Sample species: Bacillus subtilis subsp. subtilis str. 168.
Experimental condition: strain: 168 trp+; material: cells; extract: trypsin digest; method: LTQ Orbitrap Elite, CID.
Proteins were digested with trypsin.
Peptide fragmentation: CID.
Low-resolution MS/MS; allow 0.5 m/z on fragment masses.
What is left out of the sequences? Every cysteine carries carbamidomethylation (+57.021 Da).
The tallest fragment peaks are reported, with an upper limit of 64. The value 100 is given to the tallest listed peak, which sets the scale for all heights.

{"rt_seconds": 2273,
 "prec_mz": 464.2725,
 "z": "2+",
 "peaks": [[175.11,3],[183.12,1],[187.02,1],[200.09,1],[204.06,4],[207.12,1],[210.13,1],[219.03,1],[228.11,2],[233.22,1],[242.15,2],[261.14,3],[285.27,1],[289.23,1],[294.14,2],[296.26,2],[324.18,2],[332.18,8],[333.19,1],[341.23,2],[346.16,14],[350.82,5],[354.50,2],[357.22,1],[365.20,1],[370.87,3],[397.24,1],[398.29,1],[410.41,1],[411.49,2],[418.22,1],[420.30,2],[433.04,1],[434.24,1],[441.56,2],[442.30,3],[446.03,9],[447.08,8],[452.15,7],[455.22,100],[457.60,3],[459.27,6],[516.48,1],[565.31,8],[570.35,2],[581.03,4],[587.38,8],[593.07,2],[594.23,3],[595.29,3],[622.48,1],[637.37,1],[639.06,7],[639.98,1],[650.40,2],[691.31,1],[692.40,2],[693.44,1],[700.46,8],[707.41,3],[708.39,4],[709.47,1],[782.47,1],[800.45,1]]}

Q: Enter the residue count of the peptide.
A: 8 residues long.

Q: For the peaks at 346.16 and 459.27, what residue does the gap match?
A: The gap is 113.11, which matches leucine or isoleucine (L/I), residue mass 113.08.

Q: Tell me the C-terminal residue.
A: Arginine (R)

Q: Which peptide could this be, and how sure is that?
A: QVIQLGNR
Match confidence: 0.99

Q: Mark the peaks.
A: 175.11 (y1) | 294.14 (y5^2) | 324.18 (b3-NH3) | 346.16 (y3) | 350.82 (y6^2) | 442.30 (y4-NH3) | 452.15 (b4-NH3) | 455.22 (parent-H2O^2) | 459.27 (y4) | 565.31 (b5-NH3) | 587.38 (y5) | 700.46 (y6)

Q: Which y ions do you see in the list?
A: y1, y3, y4, y5 and y6.

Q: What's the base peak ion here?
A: m/z 455.22 is labelled parent-H2O^2, which refers to the whole peptide after loss of water.